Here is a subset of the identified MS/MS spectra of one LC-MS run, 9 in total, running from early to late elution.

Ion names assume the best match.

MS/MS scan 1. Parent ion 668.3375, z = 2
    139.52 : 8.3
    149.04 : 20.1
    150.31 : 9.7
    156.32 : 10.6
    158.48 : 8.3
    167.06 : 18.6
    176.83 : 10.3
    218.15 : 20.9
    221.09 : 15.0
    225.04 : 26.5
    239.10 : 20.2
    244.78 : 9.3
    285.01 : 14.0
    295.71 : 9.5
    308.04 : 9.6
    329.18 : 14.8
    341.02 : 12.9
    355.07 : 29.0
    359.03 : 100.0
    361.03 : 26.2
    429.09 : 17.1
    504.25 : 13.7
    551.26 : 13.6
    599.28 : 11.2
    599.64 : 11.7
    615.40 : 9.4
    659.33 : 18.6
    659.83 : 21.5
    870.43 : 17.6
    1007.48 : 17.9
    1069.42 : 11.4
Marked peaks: 218.15 [y2 +AK], 599.28 [y5 +HDE], 870.43 [y8 +TAV], 1007.48 [y9 +H], 504.25 [y9++], 329.18 [b3 +QSI], 551.26 [b10-NH3++], 659.33 [parent-H2O++], 659.83 [parent-NH3++]
Candidates:
  QSIHTAVHDEAK	90%
Molecular formula: C56H90N18O20; Theoretical neutral mass: 1334.6579 Da; Intensity explained: 27%; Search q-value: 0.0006; Source protein: 40S ribosomal protein S10, putative (EHI_197030, C4LVC0); Organism: Entamoeba histolytica

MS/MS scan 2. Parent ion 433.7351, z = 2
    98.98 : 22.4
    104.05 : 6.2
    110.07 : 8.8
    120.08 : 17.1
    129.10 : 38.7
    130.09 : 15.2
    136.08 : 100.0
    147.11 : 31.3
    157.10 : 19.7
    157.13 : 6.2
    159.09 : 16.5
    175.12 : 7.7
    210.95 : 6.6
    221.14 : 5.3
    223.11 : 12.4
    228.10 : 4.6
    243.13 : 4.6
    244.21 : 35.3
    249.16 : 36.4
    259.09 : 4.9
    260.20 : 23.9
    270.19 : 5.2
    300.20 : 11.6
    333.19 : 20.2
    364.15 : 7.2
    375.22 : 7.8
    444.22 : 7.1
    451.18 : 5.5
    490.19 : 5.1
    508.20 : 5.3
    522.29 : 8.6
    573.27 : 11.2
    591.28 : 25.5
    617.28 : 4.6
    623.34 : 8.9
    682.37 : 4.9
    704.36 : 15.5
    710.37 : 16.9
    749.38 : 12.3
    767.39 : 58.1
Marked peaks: 147.11 [y1 +K], 260.20 [y2 +L], 375.22 [y3 +D], 522.29 [y4 +F], 623.34 [y5 +T], 710.37 [y6 +S], 767.39 [y7 +G], 157.10 [b2 +VG], 130.09 [y1-NH3], 749.38 [y7-H2O], 129.10 [a2], 364.15 [internal TFD], 451.18 [internal STFD], 120.08 [Imm-F]
Candidates:
  VGSTFDLK	99%
Molecular formula: C39H63N9O13; Theoretical neutral mass: 865.4545 Da; Intensity explained: 41%; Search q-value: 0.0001

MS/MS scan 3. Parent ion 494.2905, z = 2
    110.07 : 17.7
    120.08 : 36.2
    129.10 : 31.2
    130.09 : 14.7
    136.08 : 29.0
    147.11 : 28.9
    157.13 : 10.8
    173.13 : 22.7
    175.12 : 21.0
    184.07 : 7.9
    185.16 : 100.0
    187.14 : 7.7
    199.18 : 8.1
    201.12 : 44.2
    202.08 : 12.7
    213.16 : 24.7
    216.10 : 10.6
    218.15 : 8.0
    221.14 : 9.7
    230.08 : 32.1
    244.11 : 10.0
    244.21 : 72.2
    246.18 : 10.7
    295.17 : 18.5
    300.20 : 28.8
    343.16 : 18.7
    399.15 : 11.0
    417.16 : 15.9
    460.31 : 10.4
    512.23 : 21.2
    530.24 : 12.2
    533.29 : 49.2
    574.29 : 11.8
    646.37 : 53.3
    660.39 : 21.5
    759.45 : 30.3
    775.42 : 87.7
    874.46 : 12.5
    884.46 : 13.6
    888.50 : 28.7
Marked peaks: 147.11 [y1 +K], 246.18 [y2 +V], 460.31 [y4 +TL], 660.39 [y6 +AE], 775.42 [y7 +D], 888.50 [y8 +L], 213.16 [b2 +VL], 129.10 [y1-H2O], 130.09 [y1-NH3], 185.16 [a2], 417.16 [internal DAET]
Candidates:
  VLDAETLVK	99%
Molecular formula: C44H78N10O15; Theoretical neutral mass: 986.5648 Da; Intensity explained: 37%; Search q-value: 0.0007

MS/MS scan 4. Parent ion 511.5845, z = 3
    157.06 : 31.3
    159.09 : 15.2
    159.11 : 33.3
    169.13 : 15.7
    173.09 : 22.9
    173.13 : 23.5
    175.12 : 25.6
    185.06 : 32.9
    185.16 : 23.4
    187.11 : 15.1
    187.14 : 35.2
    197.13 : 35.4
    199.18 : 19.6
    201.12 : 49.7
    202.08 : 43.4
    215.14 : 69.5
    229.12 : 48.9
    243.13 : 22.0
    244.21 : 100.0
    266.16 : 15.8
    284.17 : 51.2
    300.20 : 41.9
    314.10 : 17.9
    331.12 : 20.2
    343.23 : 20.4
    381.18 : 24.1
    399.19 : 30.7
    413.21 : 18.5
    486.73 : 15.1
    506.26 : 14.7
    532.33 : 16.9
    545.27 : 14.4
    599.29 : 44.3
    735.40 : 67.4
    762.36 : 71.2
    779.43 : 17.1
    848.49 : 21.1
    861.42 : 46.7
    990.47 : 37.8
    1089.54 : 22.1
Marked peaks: 284.17 [y2 +HK], 413.21 [y3 +E], 599.29 [y4 +W], 762.36 [y5 +Y], 861.42 [y6 +V], 990.47 [y7 +E], 1089.54 [y8 +V], 545.27 [y8++], 202.08 [b2 +SN], 331.12 [b3 +E], 266.16 [y2-H2O], 486.73 [y7-H2O++], 185.06 [b2-NH3], 314.10 [b3-NH3], 159.09 [Imm-W]
Candidates:
  SNEIVEVYWEHK	99%
Molecular formula: C70H101N17O22; Theoretical neutral mass: 1531.7307 Da; Intensity explained: 36%; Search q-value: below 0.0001; Source protein: Ankyrin repeat protein, putative (EHI_155190, C4LW73); Organism: Entamoeba histolytica

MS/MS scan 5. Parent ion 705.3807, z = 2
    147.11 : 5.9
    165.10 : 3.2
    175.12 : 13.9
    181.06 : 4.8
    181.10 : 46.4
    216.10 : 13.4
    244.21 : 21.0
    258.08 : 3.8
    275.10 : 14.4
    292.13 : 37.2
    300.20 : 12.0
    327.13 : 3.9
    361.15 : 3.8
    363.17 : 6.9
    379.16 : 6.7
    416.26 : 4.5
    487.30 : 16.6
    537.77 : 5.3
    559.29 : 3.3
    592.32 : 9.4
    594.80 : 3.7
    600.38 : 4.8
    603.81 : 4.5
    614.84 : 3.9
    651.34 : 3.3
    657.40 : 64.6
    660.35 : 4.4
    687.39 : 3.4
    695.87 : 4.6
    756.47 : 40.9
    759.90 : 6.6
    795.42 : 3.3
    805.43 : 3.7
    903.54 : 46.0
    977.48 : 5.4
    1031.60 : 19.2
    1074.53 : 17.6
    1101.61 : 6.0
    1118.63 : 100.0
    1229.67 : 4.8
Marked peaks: 175.12 [y1 +R], 416.26 [y3 +QI], 487.30 [y4 +A], 600.38 [y5 +I], 657.40 [y6 +G], 756.47 [y7 +V], 903.54 [y8 +F], 1031.60 [y9 +Q], 1118.63 [y10 +S], 292.13 [b2 +YQ], 379.16 [b3 +S], 1101.61 [y10-NH3], 1229.67 [y11-NH3], 614.84 [y11-H2O++], 275.10 [b2-NH3], 361.15 [b3-H2O], 977.48 [b9-NH3], 216.10 [internal QS], 363.17 [internal SQF]
Candidates:
  YQSQFVGIAQIR	99%
Molecular formula: C64H100N18O18; Theoretical neutral mass: 1408.7463 Da; Intensity explained: 70%; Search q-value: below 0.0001; Source protein: Ras guanine nucleotide exchange factor, putative (EHI_092420, C4LV04); Organism: Entamoeba histolytica

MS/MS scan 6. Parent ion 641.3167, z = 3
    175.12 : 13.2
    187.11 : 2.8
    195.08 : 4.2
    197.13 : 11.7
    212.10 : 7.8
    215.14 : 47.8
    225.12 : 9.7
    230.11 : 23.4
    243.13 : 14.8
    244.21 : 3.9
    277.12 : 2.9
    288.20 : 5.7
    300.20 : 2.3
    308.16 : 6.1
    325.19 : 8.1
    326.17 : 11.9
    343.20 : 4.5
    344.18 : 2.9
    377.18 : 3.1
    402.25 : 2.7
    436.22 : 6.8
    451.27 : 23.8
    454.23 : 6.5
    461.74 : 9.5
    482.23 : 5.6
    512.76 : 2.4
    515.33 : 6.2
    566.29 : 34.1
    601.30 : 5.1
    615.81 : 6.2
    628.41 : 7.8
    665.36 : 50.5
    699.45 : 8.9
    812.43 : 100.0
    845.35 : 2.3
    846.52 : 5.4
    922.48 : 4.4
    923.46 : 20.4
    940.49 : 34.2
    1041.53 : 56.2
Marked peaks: 175.12 [y1 +R], 288.20 [y2 +L], 402.25 [y3 +N], 515.33 [y4 +I], 628.41 [y5 +L], 699.45 [y6 +A], 846.52 [y7 +F], 845.35 [b7]
Candidates:
  DELKDDEAC[Carbamidomethyl]FALINLR	90%
Molecular formula: C82H132N22O29S; Theoretical neutral mass: 1920.9251 Da; Intensity explained: 9%; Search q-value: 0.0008; Source protein: ADF-H domain-containing protein (EHI_118750, C4LYM3); Organism: Entamoeba histolytica

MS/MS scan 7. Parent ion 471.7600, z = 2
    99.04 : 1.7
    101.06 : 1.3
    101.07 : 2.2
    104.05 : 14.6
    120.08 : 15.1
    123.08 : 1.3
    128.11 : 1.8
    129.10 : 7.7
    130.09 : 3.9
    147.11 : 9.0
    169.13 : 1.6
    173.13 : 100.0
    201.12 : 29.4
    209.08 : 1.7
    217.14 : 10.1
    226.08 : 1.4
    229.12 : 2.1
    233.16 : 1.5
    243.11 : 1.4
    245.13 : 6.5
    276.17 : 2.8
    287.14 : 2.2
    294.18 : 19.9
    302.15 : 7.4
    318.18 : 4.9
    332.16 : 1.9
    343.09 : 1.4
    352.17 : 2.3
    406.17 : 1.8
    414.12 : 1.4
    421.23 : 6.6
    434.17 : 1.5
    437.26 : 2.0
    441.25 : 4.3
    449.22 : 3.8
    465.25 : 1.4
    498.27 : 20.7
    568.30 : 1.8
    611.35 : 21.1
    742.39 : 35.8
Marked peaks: 147.11 [y1 +K], 294.18 [y2 +F], 441.25 [y3 +F], 498.27 [y4 +G], 611.35 [y5 +L], 742.39 [y6 +M], 201.12 [b2 +SL], 332.16 [b3 +M], 129.10 [y1-H2O], 130.09 [y1-NH3], 276.17 [y2-H2O], 173.13 [a2], 217.14 [internal LM-CO], 245.13 [internal LM], 302.15 [internal MLG], 318.18 [internal LGF], 352.17 [internal GFF], 449.22 [internal MLGF], 465.25 [internal LGFF], 104.05 [Imm-M], 120.08 [Imm-F]
Candidates:
  SLMLGFFK	99%
Molecular formula: C46H71N9O10S; Theoretical neutral mass: 941.5045 Da; Intensity explained: 90%; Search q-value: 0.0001; Source protein: Ras GTPase activating protein, putative (EHI_035800, C4LY07); Organism: Entamoeba histolytica

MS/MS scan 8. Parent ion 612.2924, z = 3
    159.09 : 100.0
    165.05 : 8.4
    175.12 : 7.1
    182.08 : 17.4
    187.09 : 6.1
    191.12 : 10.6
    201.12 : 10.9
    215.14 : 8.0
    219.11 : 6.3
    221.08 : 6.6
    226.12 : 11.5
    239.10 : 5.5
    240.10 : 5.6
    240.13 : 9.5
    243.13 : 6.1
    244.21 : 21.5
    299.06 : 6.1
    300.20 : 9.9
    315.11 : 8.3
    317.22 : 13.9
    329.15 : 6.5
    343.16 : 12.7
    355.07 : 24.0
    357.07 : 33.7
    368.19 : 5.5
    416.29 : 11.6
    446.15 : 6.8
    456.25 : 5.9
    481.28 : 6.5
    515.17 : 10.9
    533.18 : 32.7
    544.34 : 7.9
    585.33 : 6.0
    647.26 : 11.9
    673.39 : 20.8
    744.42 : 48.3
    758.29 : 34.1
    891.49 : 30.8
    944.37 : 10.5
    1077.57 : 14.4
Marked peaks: 317.22 [y3 +GIK], 416.29 [y4 +V], 544.34 [y5 +Q], 673.39 [y6 +E], 744.42 [y7 +A], 891.49 [y8 +F], 1077.57 [y9 +W], 315.11 [b3 +C[Carbamidomethyl]PG], 446.15 [b4 +M], 533.18 [b5 +S], 758.29 [b7 +PQ], 944.37 [b8 +W], 515.17 [b5-H2O], 191.12 [internal FA-CO], 219.11 [internal FA], 226.12 [internal PQ], 329.15 [internal AEQ], 159.09 [Imm-W]
Candidates:
  C[Carbamidomethyl]PGMSPQWFAEQVGIK	99%
Molecular formula: C82H123N21O23S2; Theoretical neutral mass: 1833.8542 Da; Intensity explained: 62%; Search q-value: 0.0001

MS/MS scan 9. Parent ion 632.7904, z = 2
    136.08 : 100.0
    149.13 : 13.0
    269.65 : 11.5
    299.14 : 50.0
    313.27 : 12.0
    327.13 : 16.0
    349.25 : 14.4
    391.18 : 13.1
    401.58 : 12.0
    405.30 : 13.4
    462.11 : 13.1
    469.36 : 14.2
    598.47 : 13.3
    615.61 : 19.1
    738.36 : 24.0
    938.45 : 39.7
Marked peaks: 391.18 [y3 +DEK], 738.36 [y6 +FTV], 938.45 [y8 +AE], 327.13 [b2 +YY], 299.14 [a2], 136.08 [Imm-Y]
Candidates:
  YYAEFTVDEK	90%
Molecular formula: C59H81N11O20; Theoretical neutral mass: 1263.5659 Da; Intensity explained: 64%; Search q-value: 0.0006

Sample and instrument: The sample originates from Entamoeba histolytica HM-1:IMSS. Sample conditions: strain: HM-1:IMSS; material: trophozoites; genotype: empty vector (pEhEx-HA mock); treatment: DSP crosslinking; medium: BIS medium; extract: anti-HA co-immunoprecipitation eluate. The peptides come from proteins digested with trypsin. Acquisition was done on Orbitrap Fusion Lumos.